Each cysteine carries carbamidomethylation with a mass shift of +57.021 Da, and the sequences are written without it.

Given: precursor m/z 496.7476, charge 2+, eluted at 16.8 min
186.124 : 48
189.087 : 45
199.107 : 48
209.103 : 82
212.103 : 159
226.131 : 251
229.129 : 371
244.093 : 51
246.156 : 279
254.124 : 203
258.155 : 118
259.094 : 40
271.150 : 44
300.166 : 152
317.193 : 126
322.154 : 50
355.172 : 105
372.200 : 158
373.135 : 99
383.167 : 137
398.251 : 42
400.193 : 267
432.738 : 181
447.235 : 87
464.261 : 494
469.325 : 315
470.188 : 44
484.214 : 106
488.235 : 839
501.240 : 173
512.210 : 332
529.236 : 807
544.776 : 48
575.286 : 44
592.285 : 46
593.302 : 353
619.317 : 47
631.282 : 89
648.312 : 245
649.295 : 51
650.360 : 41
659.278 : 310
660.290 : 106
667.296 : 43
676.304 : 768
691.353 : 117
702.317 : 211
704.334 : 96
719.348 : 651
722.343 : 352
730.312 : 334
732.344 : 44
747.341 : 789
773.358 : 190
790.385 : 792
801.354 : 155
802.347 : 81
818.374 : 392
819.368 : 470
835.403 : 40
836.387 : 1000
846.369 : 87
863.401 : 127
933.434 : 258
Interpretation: RNEEFAAR
Assignment confidence: near certain
PTMs: none
Elemental formula: C41H65N15O14
Intensity explained: 78%
Cleavages seen: 7 of 7
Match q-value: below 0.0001
Source protein: Uncharacterized protein (LMXM_30_0890, E9B1P0)
Protein's organism: Leishmania mexicana
Precursor neutral mass: 991.481 Da
Order taken from the database: none
Fragment matches: 836.387 y_7+ | 488.235 precursor-NH3++ | 529.236 b_4+ | 790.385 a_7+ | 747.341 b_6+ | 676.304 b_5+ | 719.348 a_6+ | 464.261 y_4+ | 819.368 y_7-NH3+ | 818.374 b_7+ | 229.129 y_2-NH3+ | 593.302 y_5+ | 722.343 y_6+ | 730.312 b_6-NH3+ | 512.210 b_4-NH3+ | 659.278 b_5-NH3+ | 246.156 y_2+ | 400.193 b_3+ | 648.312 a_5+ | 254.124 b_2-NH3+ | 501.240 a_4+ | 372.200 a_3+ | 801.354 b_7-NH3+ | 300.166 y_3-NH3+ | 383.167 b_3-NH3+ | 317.193 y_3+ | 373.135 int NEE | 704.334 y_6-H2O+ | 447.235 y_4-NH3+ | 244.093 int NE | 271.150 b_2+ | 259.094 int EE

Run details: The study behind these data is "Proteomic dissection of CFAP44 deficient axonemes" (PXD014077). Biological source: Leishmania mexicana MHOM/GT/2001/U1103. The sample: strain: MHOM/GT/2001/U1103 Cas9 T7; material: flagellar skeletons (axonemes) of promastigotes; genotype: parental (Cas9 T7); extract: detergent- and salt-insoluble flagellar skeleton fraction. Protease for the digest: trypsin. The spectra come from Q Exactive, and fragmentation was by HCD.